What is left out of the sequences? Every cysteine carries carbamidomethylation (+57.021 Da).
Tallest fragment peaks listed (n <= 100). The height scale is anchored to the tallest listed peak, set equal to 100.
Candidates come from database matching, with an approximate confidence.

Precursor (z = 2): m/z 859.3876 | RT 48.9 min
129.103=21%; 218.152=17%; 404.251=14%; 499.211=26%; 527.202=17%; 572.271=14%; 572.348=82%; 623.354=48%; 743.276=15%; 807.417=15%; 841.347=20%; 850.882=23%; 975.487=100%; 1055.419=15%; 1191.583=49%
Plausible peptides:
- SNMGHSEPASGVCSVAK, probability 90%
PTMs: only the fixed ones; Molecular formula: C68H112N22O26S2; Theoretical neutral mass: 1716.7560 Da; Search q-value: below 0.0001; Measured neutral mass: 1716.761 Da; Residues the ladder does not order: S1-H5, S6-E7, P8-A9, S10-G11, V12-C13, S14-V15, A16-K17
Ions assigned: 129.103 = y1-18 | 218.152 = y2 | 404.251 = y4 | 499.211 = a5 | 527.202 = b5 | 743.276 = b7 | 807.417 = y8 | 850.882 = parent-17^2 | 975.487 = y10 | 1055.419 = b11 | 1191.583 = y12

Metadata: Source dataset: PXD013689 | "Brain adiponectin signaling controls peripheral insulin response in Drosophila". In terms of species, the sample is from Drosophila melanogaster. The sample: material: whole larvae lysate; extract: anti-Myc immunoprecipitation. The protein sample was treated with trypsin for digestion. Run on Q Exactive.